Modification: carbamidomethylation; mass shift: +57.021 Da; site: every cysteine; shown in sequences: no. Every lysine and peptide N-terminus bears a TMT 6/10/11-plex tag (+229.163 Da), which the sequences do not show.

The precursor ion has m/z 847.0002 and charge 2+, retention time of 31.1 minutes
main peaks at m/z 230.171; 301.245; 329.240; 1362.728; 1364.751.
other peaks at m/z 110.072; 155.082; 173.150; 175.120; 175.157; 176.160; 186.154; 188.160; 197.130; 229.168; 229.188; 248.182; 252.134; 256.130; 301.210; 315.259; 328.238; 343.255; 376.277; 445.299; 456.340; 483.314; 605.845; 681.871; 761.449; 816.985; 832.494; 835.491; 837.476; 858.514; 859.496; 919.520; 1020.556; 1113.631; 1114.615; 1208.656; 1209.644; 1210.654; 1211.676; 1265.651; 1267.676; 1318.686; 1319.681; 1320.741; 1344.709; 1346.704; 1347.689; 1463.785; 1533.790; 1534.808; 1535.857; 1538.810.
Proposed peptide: VPGPPGTPVVTLSSR
Estimated confidence: 99%
Mods: only the fixed ones
Error: +5.0 ppm
Bonds covered: 6 of 14
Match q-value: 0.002
Source protein: Titin (TTN, Q8WZ42)
Residues: 23267-23281
Neutral mass: 1691.986 Da
Order taken from the database: P2-G3, P5-T7, V9-S14
Fragment assignments: 230.17 -> tag ion | 301.25 -> a1 | 329.24 -> b1 | 1364.75 -> y14 | 155.08 -> internal-PG | 175.12 -> y1 | 858.51 -> y8 | 1113.63 -> y11 | 605.85 -> y12++ | 483.31 -> b3 | 256.13 -> internal-PGT | 761.45 -> y7 | 252.13 -> internal-PGP | 197.13 -> internal-PV | 835.49 -> b7

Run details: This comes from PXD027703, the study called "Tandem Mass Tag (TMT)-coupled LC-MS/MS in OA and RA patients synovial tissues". Sample: Homo sapiens. Sample conditions: run type: fraction series; material: synovial tissue; mixed groups: rheumatoid arthritis pools and osteoarthritis pools; extract: high pH reversed-phase peptide fraction. Digest: trypsin. Data were collected with HCD fragmentation on Q Exactive.